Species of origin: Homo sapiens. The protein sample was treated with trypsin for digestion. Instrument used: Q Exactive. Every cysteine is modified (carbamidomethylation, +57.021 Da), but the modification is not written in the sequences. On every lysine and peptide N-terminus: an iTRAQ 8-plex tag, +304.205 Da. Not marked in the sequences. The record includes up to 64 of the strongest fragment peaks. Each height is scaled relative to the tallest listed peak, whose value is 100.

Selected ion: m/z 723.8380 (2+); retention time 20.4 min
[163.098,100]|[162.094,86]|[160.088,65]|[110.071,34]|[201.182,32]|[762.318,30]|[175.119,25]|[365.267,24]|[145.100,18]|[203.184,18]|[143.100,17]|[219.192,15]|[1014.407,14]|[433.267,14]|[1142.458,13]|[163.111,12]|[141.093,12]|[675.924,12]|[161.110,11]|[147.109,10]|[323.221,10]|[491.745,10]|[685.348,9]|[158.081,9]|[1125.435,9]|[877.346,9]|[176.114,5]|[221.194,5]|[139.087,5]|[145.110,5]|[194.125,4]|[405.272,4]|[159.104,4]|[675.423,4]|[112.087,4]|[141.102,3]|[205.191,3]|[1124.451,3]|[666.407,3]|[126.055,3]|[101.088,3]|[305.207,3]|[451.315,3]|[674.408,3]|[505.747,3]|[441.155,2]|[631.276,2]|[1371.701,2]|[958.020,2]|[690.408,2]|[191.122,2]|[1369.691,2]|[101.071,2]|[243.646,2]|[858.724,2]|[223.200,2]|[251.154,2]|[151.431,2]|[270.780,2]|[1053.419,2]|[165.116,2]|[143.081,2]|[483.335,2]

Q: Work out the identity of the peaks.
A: 101.071 [imm(Q)]; 110.071 [imm(H)]; 112.087 [imm(R-NH3)]; 175.119 [y1]; 405.272 [a1]; 433.267 [b1]; 505.747 [b6++]; 631.276 [y5]; 685.348 [b3]; 762.318 [y6]; 877.346 [y7]; 1014.407 [y8]

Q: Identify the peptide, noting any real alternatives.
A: QHDMGHMMR
Conf.: 99%

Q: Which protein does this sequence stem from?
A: Fibronectin (FN1, P02751), residues 487 to 495.